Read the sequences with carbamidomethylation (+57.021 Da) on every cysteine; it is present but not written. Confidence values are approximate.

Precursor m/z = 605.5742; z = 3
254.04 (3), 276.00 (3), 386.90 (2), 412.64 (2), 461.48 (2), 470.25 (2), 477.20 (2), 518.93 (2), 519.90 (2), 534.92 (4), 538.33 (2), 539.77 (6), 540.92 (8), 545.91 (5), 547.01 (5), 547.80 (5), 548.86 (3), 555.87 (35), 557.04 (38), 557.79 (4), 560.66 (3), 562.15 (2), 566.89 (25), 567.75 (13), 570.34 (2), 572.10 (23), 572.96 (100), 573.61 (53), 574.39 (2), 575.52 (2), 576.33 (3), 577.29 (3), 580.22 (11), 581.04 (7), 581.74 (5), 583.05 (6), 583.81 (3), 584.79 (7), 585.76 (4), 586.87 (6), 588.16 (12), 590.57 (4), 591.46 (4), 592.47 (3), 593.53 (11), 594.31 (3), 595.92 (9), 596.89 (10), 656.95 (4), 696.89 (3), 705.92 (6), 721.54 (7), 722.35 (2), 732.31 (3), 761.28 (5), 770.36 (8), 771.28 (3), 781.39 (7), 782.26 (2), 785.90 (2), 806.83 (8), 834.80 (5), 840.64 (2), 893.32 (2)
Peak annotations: 893.32: y7 | 588.16: y9^2 | 254.04: b2 | 557.04: b13^3 | 470.25: b8-H3PO4^2 | 534.92: b9-H3PO4^2 | 656.95: b11-H3PO4^2 | 721.54: b12-H3PO4^2 | 572.96: p-H3PO4^3
Proposed peptides:
1) RPTRES[+79.9663]DDEEDEEK (confidence 70%)
2) RPT[+79.9663]RESDDEEDEEK (confidence 30%)
Protein: Transmembrane protein 132B (Tmem132b, F7BAB2) | Residues: 546-559

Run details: The sample analysed here came from Mus musculus. Experimental condition: material: hippocampus; time: 9 months of age; extract: TiO2-enriched phosphopeptides. Enzyme: trypsin. Instrument: LTQ Orbitrap Elite (fragmentation by CID). Expect fragment mass errors of up to 0.5 m/z.